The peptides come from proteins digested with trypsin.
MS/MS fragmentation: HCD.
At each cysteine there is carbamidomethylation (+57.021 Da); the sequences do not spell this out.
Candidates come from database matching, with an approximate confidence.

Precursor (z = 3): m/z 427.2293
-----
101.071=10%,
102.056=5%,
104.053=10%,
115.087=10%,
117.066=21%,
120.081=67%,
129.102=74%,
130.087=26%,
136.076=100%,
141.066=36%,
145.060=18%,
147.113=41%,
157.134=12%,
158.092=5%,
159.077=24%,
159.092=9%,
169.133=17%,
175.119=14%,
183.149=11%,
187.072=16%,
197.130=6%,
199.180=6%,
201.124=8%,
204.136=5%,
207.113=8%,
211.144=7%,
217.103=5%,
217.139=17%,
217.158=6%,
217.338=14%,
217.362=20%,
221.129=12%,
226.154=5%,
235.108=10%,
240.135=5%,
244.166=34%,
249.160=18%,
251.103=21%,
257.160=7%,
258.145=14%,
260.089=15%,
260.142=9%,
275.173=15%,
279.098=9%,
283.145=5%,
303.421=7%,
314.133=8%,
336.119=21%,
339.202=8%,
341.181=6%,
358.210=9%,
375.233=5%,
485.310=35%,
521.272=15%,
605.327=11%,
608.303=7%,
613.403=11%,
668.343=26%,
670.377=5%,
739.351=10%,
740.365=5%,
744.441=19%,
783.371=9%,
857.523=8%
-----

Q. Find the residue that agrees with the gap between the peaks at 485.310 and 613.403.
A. The distance between the peaks is 128.093, which fits the residue mass of lysine (K), 128.095.

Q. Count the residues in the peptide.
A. Residue count: 11.

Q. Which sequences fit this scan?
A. SGDYIMKPIQK
Reliability: 0.99
Competing matches: none

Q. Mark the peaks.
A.
ion	m/z
Y immonium	136.08
y1-H2O	129.10
y1	147.11
y4	485.31
y1-NH3	130.09
a2	117.07
GDY internal	336.12
y6	744.44
b2	145.06
b3	260.09
y2	275.17
y2-NH3	258.15
y5	613.40
M immonium	104.05
Q immonium	101.07
PIQ internal	339.20
y7	857.52
y2-H2O	257.16

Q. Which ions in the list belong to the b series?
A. b2 and b3.

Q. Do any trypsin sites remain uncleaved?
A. Zero.

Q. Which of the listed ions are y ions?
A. y1, y2, y4, y5, y6 and y7.

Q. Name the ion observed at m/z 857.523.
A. m/z 857.523 corresponds to y7, i.e. the last 7 residues (IMKPIQK), charge 1+.